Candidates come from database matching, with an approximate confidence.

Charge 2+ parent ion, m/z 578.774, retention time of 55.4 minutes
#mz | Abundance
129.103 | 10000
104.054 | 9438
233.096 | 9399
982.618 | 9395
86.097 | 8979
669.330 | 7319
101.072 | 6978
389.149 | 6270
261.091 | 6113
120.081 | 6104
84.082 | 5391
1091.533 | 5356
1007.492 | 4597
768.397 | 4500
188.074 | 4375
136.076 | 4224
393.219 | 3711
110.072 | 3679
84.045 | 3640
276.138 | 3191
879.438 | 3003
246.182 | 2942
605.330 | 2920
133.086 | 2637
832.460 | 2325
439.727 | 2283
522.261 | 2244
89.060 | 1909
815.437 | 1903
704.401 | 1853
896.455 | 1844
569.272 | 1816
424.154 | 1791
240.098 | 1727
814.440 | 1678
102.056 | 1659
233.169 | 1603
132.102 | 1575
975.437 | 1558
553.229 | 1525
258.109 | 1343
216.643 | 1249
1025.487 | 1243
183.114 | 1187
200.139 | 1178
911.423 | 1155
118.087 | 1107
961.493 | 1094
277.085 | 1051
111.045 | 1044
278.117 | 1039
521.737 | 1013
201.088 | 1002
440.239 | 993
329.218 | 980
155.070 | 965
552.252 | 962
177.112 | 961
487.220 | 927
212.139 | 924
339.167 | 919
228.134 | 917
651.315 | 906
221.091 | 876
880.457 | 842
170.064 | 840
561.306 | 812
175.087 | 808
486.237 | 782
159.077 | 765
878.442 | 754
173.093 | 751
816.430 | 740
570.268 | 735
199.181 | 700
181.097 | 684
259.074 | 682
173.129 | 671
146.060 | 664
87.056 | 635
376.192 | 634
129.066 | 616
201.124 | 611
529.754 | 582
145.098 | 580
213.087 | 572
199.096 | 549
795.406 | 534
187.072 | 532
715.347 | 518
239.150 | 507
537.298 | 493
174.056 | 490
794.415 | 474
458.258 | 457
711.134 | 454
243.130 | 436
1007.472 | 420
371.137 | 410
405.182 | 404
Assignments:
- imm(M), 104.054
- a2, 233.096
- y5, 669.330
- imm(Q), 101.072
- b3, 389.149
- b2, 261.091
- imm(F), 120.081
- imm(K-NH3), 84.082
- y8-H2O, 1007.492
- y6, 768.397
- y3, 393.219
- imm(E-H2O), 84.045
- y7-NH3, 879.438
- y2, 246.182
- y5-CH4SO, 605.330
- y7-CH4SO, 832.460
- y7-H2O²⁺, 439.727
- y4, 522.261
- y6-CH4SO, 704.401
- y7, 896.455
- internal FEM(ox), 424.154
- imm(E), 102.056
- y8, 1025.487
- y1, 118.087
- y3-CH4SO, 329.218
- internal FEM(ox)K, 552.252
- y5-H2O, 651.315
- y7-H2O, 878.442
- prec-NH3²⁺, 570.268
- y3-NH3, 376.192
- b3-H2O, 371.137
- internal EM(ox)K, 405.182
Best hit: MEQVFEM(ox)KV
Confidence: firm
Modified residues: oxidation on M7
Formula: C50H81N11O16S2
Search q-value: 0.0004
Protein: Septin-7 (SEPTIN7, Q16181)
Position in protein: 357-365
Species: Homo sapiens
Neutral mass: 1155.533 Da
Order taken from the database: none

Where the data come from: The specimen is from Homo sapiens. Experimental condition: extract: MHC class I immunoprecipitated peptides. Sample preparation did not include digestion with a protease. Run on orbitrap.